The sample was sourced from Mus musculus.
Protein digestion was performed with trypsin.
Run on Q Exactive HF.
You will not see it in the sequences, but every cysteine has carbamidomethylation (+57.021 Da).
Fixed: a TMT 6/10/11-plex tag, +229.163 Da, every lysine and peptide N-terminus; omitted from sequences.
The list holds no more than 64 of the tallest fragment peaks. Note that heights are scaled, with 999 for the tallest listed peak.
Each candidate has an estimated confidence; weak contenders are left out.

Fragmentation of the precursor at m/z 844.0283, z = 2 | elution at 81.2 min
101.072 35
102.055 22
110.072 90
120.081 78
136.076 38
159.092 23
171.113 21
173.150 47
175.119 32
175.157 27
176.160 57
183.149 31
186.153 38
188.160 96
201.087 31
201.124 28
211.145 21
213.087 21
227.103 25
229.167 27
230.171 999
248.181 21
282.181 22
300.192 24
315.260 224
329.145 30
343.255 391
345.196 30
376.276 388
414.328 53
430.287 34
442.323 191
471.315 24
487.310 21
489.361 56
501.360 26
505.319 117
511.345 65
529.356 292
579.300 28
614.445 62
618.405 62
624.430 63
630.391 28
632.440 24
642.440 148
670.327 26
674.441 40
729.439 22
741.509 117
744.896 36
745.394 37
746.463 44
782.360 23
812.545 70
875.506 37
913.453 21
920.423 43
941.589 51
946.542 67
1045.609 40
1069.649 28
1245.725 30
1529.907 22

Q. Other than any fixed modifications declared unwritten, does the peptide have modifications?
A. Negative.

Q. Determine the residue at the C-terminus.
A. Lysine (K)

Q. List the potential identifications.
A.
  LVSIVAEQLEK: high, 99%

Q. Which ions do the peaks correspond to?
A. Imm-Q (101.07); Imm-E (102.06); internal-VA (171.11); internal-AE (201.09); internal-SI (201.12); cleaved tag (230.17); internal-VSI-H2O (282.18); internal-VSI (300.19); a(1) (315.26); internal-AEQ (329.15); b(1) (343.26); y(1) (376.28); a(2) (414.33); b(2) (442.32); y(2)-H2O (487.31); a(3) (501.36); y(2) (505.32); b(3)-H2O (511.35); b(3) (529.36); a(4) (614.45); y(3) (618.41); b(4)-H2O (624.43); b(4) (642.44); y(4)-NH3 (729.44); b(5) (741.51); y(4) (746.46); b(6) (812.55); y(5) (875.51); b(7) (941.59); y(6) (946.54); y(7) (1045.61); b(8) (1069.65); y(9) (1245.73)

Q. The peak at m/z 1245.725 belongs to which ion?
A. The peak at m/z 1245.725 comes from y(9), that is, the last 9 residues (SIVAEQLEK), charge 1+.

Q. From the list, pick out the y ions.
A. y1, y2, y3, y4, y5, y6, y7 and y9.

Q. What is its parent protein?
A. UDP-N-acetylglucosamine--peptide N-acetylglucosaminyltransferase 110 kDa subunit (Ogt, Q8CGY8), residues 489 to 499.

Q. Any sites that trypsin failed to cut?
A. None.